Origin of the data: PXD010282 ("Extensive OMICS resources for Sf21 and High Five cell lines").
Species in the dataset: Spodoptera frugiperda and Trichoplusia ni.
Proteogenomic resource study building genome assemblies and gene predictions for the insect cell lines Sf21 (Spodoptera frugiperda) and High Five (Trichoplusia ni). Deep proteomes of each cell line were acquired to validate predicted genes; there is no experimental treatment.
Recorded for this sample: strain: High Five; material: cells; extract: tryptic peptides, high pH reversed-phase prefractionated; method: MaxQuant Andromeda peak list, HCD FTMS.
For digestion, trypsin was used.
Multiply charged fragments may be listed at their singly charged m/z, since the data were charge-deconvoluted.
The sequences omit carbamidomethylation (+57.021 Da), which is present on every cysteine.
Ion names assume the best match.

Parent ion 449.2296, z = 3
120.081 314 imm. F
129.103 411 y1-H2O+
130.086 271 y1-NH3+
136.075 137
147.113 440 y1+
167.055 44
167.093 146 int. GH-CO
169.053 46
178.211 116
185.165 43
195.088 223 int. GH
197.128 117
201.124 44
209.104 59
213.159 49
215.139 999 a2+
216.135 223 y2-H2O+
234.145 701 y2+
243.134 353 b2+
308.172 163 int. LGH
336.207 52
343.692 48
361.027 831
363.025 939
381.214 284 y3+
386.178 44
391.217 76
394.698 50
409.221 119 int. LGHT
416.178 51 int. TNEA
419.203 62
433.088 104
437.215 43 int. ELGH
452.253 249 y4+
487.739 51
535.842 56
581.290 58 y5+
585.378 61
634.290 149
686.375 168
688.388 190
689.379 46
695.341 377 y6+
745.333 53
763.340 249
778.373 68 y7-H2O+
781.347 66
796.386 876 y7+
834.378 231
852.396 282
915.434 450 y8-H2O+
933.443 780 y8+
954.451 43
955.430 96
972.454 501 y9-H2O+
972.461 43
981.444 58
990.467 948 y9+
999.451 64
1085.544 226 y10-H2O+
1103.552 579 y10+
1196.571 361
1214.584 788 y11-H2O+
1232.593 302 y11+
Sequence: IELGHTNEAFSK (prob. 99%)
Monoisotopic mass: 1344.6674 Da
Precursor mass error: -0.3 ppm
Explained intensity: 68%
Bonds covered: 11 of 11
Neutral mass: 1344.667 Da